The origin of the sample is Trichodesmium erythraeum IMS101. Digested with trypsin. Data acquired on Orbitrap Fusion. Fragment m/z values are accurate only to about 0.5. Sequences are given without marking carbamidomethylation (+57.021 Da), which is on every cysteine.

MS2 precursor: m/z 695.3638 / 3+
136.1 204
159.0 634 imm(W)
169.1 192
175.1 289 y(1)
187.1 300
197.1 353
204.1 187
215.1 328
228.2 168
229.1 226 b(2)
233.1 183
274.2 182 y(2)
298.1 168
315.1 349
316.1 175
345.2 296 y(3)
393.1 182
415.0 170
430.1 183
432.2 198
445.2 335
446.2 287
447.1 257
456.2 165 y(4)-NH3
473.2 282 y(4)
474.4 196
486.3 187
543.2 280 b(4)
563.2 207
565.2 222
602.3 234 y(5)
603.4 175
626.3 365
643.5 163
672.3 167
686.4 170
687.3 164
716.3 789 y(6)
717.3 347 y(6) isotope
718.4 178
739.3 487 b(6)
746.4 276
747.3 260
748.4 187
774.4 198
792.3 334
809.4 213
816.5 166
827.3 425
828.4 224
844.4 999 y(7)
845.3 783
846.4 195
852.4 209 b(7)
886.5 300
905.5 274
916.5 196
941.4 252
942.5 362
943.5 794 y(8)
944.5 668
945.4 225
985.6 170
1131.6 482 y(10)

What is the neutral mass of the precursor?
Computed: 2083.070 Da. Method: (m/z − 1.00728) × 3.

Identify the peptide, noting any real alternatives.
LDWQPVLTSTVQNEQAVR - confident, 99%

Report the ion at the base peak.
Assignment for m/z 844.4: y(7), i.e. the last 7 residues (QNEQAVR), charge 1+.

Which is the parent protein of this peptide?
Cell wall hydrolase/autolysin (Tery_4034, Q10XH3), residues 392 to 409.

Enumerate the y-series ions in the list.
y1, y2, y3, y4, y5, y6, y7, y8 and y10.

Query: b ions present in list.
b2, b4, b6 and b7.